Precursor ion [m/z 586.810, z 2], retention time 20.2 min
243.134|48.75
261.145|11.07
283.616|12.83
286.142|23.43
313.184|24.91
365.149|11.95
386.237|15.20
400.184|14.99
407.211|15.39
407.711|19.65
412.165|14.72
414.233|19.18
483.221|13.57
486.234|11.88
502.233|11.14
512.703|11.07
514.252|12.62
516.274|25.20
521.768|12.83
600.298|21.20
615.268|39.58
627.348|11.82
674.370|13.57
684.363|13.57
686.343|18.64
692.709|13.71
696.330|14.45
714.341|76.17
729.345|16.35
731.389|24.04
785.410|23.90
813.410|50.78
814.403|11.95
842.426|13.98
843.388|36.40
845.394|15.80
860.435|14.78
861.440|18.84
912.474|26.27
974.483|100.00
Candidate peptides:
  ALAGSAVGGEDIL | toss-up, 60%
Ions assigned:
243.134|48.75 ?
261.145|11.07 ?
283.616|12.83 ?
286.142|23.43 ?
313.184|24.91 b4+
365.149|11.95 ?
386.237|15.20 ?
400.184|14.99 ?
407.211|15.39 ?
407.711|19.65 ?
412.165|14.72 ?
414.233|19.18 ?
483.221|13.57 ?
486.234|11.88 ?
502.233|11.14 ?
512.703|11.07 ?
514.252|12.62 ?
516.274|25.20 ?
521.768|12.83 ?
600.298|21.20 ?
615.268|39.58 ?
627.348|11.82 b8+
674.370|13.57 ?
684.363|13.57 b9+
686.343|18.64 ?
692.709|13.71 ?
696.330|14.45 ?
714.341|76.17 ?
729.345|16.35 ?
731.389|24.04 ?
785.410|23.90 a10+
813.410|50.78 b10+
814.403|11.95 ?
842.426|13.98 y9-H2O+
843.388|36.40 ?
845.394|15.80 ?
860.435|14.78 y9+
861.440|18.84 ?
912.474|26.27 ?
974.483|100.00 ?

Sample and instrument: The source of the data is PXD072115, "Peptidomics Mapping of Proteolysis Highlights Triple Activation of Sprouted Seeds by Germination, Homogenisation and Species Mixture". MS used: timsTOF Pro.